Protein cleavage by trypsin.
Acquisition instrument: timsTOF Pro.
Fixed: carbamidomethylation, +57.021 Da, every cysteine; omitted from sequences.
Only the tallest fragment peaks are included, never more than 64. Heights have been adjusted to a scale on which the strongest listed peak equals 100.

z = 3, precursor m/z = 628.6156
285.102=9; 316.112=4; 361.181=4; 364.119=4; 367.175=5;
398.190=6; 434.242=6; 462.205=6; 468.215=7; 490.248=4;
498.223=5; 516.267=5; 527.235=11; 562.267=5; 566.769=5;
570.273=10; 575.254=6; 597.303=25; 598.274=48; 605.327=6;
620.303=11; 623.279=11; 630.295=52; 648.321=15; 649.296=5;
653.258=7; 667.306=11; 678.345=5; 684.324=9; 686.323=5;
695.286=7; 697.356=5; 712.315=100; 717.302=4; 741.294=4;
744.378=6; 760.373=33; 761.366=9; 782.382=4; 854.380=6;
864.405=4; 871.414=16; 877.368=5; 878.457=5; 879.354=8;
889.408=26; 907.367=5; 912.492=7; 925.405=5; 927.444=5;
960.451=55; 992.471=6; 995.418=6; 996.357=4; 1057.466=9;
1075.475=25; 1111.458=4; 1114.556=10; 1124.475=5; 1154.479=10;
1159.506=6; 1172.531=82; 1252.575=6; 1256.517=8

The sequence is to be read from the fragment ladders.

The 3+ precursor ion, m/z 628.6156, has neutral mass 1882.825 Da.

With water plus a proton (19.018) as the starting point, the y ladder from the C-terminus reads:
y(n) 434.242: +415.224 = an unread stretch
y(n) 597.303: +163.061 = Y
y(n) 760.373: +163.070 = Y
y(n) 889.408: +129.035 = E
y(n) 960.451: +71.043 = A
y(n) 1075.475: +115.024 = D
y(n) 1172.531: +97.056 = P
Taking the last y ion from MH+ leaves 711.30 = an unread stretch

b series from the N-terminal end, starting value H+ (1.007):
b2 285.102: +284.095 = tentatively H + M(+15.99), order unknown
b3 398.190: +113.088 = L/I
b4 527.235: +129.045 = E
b5 598.274: +71.039 = A
b6 712.315: +114.041 = N
b(n) 995.418: +283.103 = an unread stretch
b(n) 1124.475: +129.057 = E

From these steps alone: (284.095 Da)LEANPDAEYY(415.224 Da). L is written for L/I.

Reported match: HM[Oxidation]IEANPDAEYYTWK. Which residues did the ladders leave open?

284.095 = HM[Oxidation] (calculated 284.094)
415.224 = TWK (calculated 415.222)
Whole peptide: calculated 1882.820 Da, measured 1882.825.

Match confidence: 99%
Fragment assignments: 285.102 (b2), 398.190 (b3), 434.242 (y3), 498.223 (b9^2), 527.235 (b4), 570.273 (a5), 597.303 (y4), 598.274 (b5), 695.286 (b6-17), 712.315 (b6), 717.302 (b12-17^2), 760.373 (y5), 871.414 (y6-18), 889.408 (y6), 907.367 (b8-17), 960.451 (y7), 995.418 (b9), 1057.466 (y8-18), 1075.475 (y8), 1124.475 (b10), 1172.531 (y9)